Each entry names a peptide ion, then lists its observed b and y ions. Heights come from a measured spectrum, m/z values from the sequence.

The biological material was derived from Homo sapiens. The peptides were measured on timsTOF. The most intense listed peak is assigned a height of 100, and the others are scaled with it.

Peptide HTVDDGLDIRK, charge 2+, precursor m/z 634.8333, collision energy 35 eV
[416.298,68] "y3+"
[453.209,60] "b4+"
[531.325,63] "y4+"
[568.236,7] "b5+"
[701.430,100] "y6+"
[816.457,45] "y7+"
[853.369,19] "b8+"
[931.484,89] "y8+"
[1030.553,29] "y9+"
[1131.600,34] "y10+"

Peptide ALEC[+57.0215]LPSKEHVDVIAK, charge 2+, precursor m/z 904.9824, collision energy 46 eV
[218.150,100] "y2+"
[314.171,40] "b3+"
[331.234,17] "y3+"
[474.202,65] "b4+"
[545.329,63] "y5+"
[587.286,59] "b5+"
[644.398,40] "y6+"
[781.457,32] "y7+"
[910.499,38] "y8+"
[1028.508,44] "b9+"
[1125.626,61] "y10+"
[1222.679,56] "y11+"
[1335.763,35] "y12+"
[1379.662,29] "b12+"
[1495.794,30] "y13+"
[1591.815,15] "b14+"

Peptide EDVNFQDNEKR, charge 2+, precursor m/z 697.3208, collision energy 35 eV
[245.077,100] "b2+"
[303.214,65] "y2+"
[344.145,63] "b3+"
[458.188,72] "b4+"
[546.299,46] "y4+"
[605.257,32] "b5+"
[661.326,47] "y5+"
[789.385,46] "y6+"
[848.342,46] "b7+"
[936.453,72] "y7+"
[1050.496,54] "y8+"
[1149.565,28] "y9+"

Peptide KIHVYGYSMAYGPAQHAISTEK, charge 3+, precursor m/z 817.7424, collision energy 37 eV
[349.703,71] "b6++"
[377.203,63] "y3+"
[379.245,73] "b3+"
[464.235,63] "y4+"
[474.751,78] "b8++"
[478.314,61] "b4+"
[540.271,100] "b9++"
[541.285,60] "y10++"
[569.796,73] "y11++"
[575.789,76] "b10++"
[577.319,56] "y5+"
[641.377,7] "b5+"
[648.356,35] "y6+"
[651.328,81] "y12++"
[657.321,64] "b11++"
[685.832,26] "b12++"
[686.846,72] "y13++"
[698.398,58] "b6+"
[752.367,42] "y14++"
[785.415,37] "y7+"
[833.906,63] "b15++"
[905.925,56] "y17++"
[913.474,17] "y8+"
[948.494,48] "b8+"
[984.511,60] "y9+"
[987.457,60] "y18++"
[994.496,40] "b18++"
[1036.991,46] "y19++"
[1081.564,46] "y10+"
[1138.585,37] "y11+"
[1150.571,38] "b10+"
[1301.648,56] "y12+"
[1370.656,47] "b12+"

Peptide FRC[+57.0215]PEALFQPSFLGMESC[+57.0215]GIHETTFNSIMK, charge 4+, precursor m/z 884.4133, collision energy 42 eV
[278.153,26] "y2+"
[381.174,35] "b6++"
[391.237,31] "y3+"
[437.716,37] "b7++"
[464.207,17] "b3+"
[478.269,15] "y4+"
[511.250,32] "b8++"
[575.279,24] "b9++"
[592.312,32] "y5+"
[604.292,22] "y10++"
[623.805,19] "b10++"
[667.322,26] "b11++"
[690.303,37] "b5+"
[739.381,20] "y6+"
[740.856,24] "b12++"
[761.340,95] "b6+"
[769.361,3] "y13++"
[812.877,42] "y14++"
[840.428,16] "y7+"
[874.424,100] "b7+"
[877.398,25] "y15++"
[941.476,22] "y8+"
[942.918,3] "y16++"
[971.429,67] "y17++"
[1021.492,55] "b8+"
[1027.971,55] "y18++"
[1070.519,22] "y9+"
[1101.505,32] "y19++"
[1145.021,13] "y20++"
[1149.551,83] "b9+"
[1193.547,45] "y21++"
[1207.578,35] "y10+"
[1333.636,13] "b11+"
[1377.683,8] "y12+"

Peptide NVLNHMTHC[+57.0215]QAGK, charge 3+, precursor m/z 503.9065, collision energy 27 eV
[466.707,48] "y8++"
[535.237,100] "y9++"
[563.261,34] "y5+"
[592.258,43] "y10++"
[648.800,38] "y11++"
[653.793,63] "b11++"
[698.335,53] "y12++"
[700.320,28] "y6+"
[801.367,74] "y7+"
[810.393,27] "b7+"
[932.408,20] "y8+"
[1069.467,38] "y9+"

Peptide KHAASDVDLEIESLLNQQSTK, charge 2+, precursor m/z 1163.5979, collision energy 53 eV
[463.251,40] "y4+"
[495.267,42] "b5+"
[610.294,100] "b6+"
[705.353,64] "y6+"
[709.363,37] "b7+"
[818.437,27] "y7+"
[824.390,25] "b8+"
[931.521,62] "y8+"
[1018.553,41] "y9+"
[1066.516,31] "b10+"
[1147.595,54] "y10+"
[1395.675,52] "b13+"

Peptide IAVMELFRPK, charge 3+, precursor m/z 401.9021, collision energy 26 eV
[400.267,42] "y3+"
[415.237,20] "b4+"
[460.755,50] "y7++"
[510.289,28] "y8++"
[544.280,13] "b5+"
[547.335,22] "y4+"
[660.419,48] "y5+"
[789.462,100] "y6+"
[920.502,35] "y7+"

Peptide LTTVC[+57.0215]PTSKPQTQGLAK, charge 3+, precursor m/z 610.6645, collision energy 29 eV
[316.187,31] "b3+"
[516.314,33] "y5+"
[575.286,32] "b5+"
[617.362,15] "y6+"
[628.354,74] "y12++"
[708.369,100] "y13++"
[745.420,22] "y7+"
[757.903,61] "y14++"
[808.427,99] "y15++"
[842.473,14] "y8+"
[858.951,51] "y16++"
[970.568,20] "y9+"
[988.513,14] "b9+"
[1057.600,16] "y10+"
[1255.700,4] "y12+"
[1415.731,19] "y13+"

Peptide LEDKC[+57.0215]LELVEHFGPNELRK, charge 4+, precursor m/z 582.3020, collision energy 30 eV
[358.161,33] "b3+"
[380.189,61] "b6++"
[444.710,51] "b7++"
[480.767,82] "y8++"
[501.252,62] "b8++"
[549.296,100] "y9++"
[613.817,65] "y10++"
[615.308,54] "b10++"
[646.286,62] "b5+"
[659.383,12] "y5+"
[719.894,59] "y12++"
[756.436,35] "y6+"
[759.371,53] "b6+"
[784.415,35] "y13++"
[813.458,15] "y7+"
[840.957,51] "y14++"
[888.413,27] "b7+"
[920.972,33] "y15++"
[960.526,13] "y8+"
[1097.585,13] "y9+"

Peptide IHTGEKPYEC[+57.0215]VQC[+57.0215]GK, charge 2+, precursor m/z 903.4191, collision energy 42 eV
[251.150,45] "b2+"
[364.165,100] "y3+"
[409.219,70] "b4+"
[538.262,99] "b5+"
[591.292,77] "y5+"
[666.357,73] "b6+"
[880.365,38] "y7+"
[1055.516,58] "b9+"
[1140.481,70] "y9+"
[1555.688,51] "y13+"

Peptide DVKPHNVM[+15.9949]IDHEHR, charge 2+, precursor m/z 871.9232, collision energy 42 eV
[312.178,14] "y2+"
[578.279,100] "y4+"
[693.306,68] "y5+"
[790.421,43] "b7+"
[806.390,31] "y6+"
[1165.567,45] "b10+"
[1302.626,40] "b11+"

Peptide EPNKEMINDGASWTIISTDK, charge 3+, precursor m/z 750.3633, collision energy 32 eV
[450.219,55] "y4+"
[482.261,100] "y8++"
[536.242,70] "b9++"
[598.283,53] "b5+"
[600.272,79] "b11++"
[676.388,52] "y6+"
[729.324,94] "b6+"
[760.883,56] "y14++"
[777.435,72] "y7+"
[826.403,9] "y15++"
[842.408,52] "b7+"
[963.515,41] "y8+"
[1050.547,20] "y9+"
[1071.478,23] "b9+"
[1121.584,37] "y10+"
[1293.632,23] "y12+"

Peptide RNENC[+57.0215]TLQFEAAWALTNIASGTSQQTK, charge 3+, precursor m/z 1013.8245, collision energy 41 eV
[376.219,34] "y3+"
[400.194,43] "b3+"
[444.703,54] "b7++"
[504.278,48] "y4+"
[508.733,35] "b8++"
[582.267,37] "b9++"
[591.310,27] "y5+"
[618.315,18] "y12++"
[646.788,52] "b10++"
[674.267,19] "b5+"
[682.307,61] "b11++"
[692.357,81] "y6+"
[710.376,70] "y14++"
[717.825,28] "b12++"
[749.379,53] "y7+"
[803.415,54] "y15++"
[810.865,35] "b13++"
[836.411,31] "y8+"
[838.934,39] "y16++"
[846.383,59] "b14++"
[888.399,37] "b7+"
[902.925,39] "b15++"
[907.448,100] "y9+"
[953.449,20] "b16++"
[1012.508,44] "y19++"
[1016.458,51] "b8+"
[1020.532,47] "y10+"
[1067.013,77] "b18++"
[1102.531,38] "b19++"
[1134.575,54] "y11+"
[1163.526,31] "b9+"
[1235.623,29] "y12+"
[1348.707,11] "y13+"
[1434.643,21] "b12+"
[1447.180,30] "b26++"